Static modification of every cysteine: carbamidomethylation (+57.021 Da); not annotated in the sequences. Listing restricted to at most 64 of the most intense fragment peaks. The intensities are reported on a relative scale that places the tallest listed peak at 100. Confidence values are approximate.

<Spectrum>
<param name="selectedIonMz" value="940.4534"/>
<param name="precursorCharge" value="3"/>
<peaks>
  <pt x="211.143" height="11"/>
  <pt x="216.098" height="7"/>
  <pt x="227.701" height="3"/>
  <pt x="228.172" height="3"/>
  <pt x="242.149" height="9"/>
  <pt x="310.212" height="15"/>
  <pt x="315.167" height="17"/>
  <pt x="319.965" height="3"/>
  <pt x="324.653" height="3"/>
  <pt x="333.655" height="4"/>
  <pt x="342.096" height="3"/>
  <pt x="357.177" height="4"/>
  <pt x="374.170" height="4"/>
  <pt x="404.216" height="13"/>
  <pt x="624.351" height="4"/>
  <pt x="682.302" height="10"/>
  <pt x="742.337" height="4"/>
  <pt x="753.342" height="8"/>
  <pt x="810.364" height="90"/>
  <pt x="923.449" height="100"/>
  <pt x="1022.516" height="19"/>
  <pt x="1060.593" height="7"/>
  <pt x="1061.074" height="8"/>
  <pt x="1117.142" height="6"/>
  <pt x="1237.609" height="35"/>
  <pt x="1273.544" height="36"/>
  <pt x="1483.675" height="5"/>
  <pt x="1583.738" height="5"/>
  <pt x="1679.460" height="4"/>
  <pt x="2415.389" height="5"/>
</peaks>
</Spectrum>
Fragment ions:
y(4)	404.216
y(6)	682.302
y(7)	753.342
y(8)	810.364
y(9)	923.449
y(10)	1022.516
y(12)	1237.609
b(2)	242.149
b(3)	357.177
b(10)	1273.544
b(12)	1483.675
b(12)^2	742.337
internal PL	211.143
internal SQ	216.098
internal PLV	310.212
internal VSQ	315.167
Rank 1: LQDM[Oxidation]EYDKYAPLVSQVIGAYDDAAK
Conf.: fairly confident, 90%
Modifications: oxidation on M4 | Theoretical neutral mass: 2818.3371 Da | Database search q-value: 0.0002 | Protein's organism: Nitrososphaera viennensis | Measured neutral mass: 2818.338 Da

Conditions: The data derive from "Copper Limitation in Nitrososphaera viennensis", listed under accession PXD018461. The sample was sourced from Nitrososphaera viennensis EN76. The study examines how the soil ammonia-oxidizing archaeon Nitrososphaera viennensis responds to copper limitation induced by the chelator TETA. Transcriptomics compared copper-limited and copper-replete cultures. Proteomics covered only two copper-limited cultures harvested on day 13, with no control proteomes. The sample: strain: EN76; material: cells; treatment: copper limitation (TETA chelator); time: 13 days; extract: TRIzol protein extract. The sample was digested using trypsin. Instrument of acquisition: Q Exactive Plus. Charge deconvolution was applied to those fragments whose charge was readable.